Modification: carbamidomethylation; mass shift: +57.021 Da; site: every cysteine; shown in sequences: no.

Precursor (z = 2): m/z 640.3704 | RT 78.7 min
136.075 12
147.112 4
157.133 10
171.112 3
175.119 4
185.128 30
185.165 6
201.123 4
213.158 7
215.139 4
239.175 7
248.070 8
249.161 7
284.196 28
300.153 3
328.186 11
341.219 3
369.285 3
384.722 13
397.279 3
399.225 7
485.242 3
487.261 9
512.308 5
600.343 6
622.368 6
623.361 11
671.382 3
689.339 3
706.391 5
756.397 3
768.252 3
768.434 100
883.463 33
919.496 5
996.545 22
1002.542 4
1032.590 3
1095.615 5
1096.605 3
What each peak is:
175.119  y_1 +R
487.261  y_4 +SPQ
600.343  y_5 +L
671.382  y_6 +A
768.434  y_7 +P
384.722  y_7++
883.463  y_8 +D
996.545  y_9 +L
1095.615  y_10 +V
185.128  b_2 +LA
284.196  b_3 +V
397.279  b_4 +L
512.308  b_5 +D
157.133  a_2
369.285  a_4
171.112  internal AV
185.165  internal VL-CO
201.123  internal LS
213.158  internal VL
328.186  internal VLD
399.225  internal AVLD
Peptide call: LAVLDPALSPQR (very strong)
Modified residues: none
Chemical formula: C57H98N16O17
Monoisotopic mass: 1278.7296 Da
Mass error: -2.6 ppm
Explained intensity: 76%
Backbone bonds with an ion: 8 of 11
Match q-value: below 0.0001

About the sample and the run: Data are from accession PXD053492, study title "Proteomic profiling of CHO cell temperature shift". The sample was prepared from Cricetulus griseus. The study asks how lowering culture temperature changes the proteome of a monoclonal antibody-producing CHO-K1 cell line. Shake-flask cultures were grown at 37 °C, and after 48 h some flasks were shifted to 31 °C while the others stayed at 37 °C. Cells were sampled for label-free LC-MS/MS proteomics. Experimental condition: strain: CHO-K1 (monoclonal antibody producing); material: cells; medium: SFM-II; treatment: temperature shift to 31 °C. Digestion protease: trypsin. Mass spectrometer: Orbitrap Eclipse. Fragmentation method: HCD.